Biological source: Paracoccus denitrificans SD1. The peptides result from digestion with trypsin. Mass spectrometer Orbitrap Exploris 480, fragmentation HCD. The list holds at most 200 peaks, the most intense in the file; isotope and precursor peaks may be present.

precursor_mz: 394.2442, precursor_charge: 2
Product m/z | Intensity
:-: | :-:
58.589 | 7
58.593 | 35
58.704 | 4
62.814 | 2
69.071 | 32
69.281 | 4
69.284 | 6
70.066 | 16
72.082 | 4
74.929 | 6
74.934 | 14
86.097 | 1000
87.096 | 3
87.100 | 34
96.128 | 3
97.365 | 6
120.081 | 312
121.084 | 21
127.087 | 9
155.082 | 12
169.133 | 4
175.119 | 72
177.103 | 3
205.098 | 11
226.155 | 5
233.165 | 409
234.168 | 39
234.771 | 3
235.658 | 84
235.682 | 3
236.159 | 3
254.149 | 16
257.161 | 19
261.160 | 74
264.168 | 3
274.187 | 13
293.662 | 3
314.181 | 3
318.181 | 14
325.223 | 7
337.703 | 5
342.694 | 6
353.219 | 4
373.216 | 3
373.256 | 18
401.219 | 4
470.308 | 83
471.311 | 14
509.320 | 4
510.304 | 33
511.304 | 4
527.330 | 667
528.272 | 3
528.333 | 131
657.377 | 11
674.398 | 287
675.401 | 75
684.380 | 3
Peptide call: IFGPVVR [near certain]
Calculated monoisotopic mass: 786.4752 Da; Matched intensity: 95%; Bond coverage: 6 of 6; Protein: Large ribosomal subunit protein uL14 (rplN, A1B037); Organism: Paracoccus denitrificans; Stretches of unproven order: none
Peak assignments: 175.119 y1, 274.187 y2, 373.256 y3, 470.308 y4, 235.658 y4^2+, 527.330 y5, 264.168 y5^2+, 674.398 y6, 337.703 y6^2+, 261.160 b2, 318.181 b3, 257.161 y2-NH3, 510.304 y5-NH3, 657.377 y6-NH3, 233.165 a2, 127.087 internal GP-CO, 155.082 internal GP, 177.103 internal FG-CO, 205.098 internal FG, 254.149 internal GPV, 353.219 internal GPVV, 401.219 internal FGPV, 70.066 imm P, 72.082 imm V, 86.097 imm L/I, 120.081 imm F, 87.100 imm L/I isotope, 121.084 imm F isotope, 234.168 a2 isotope, 236.159 y4^2+ isotope, 471.311 y4 isotope, 511.304 y5-NH3 isotope, 528.333 y5 isotope, 675.401 y6 isotope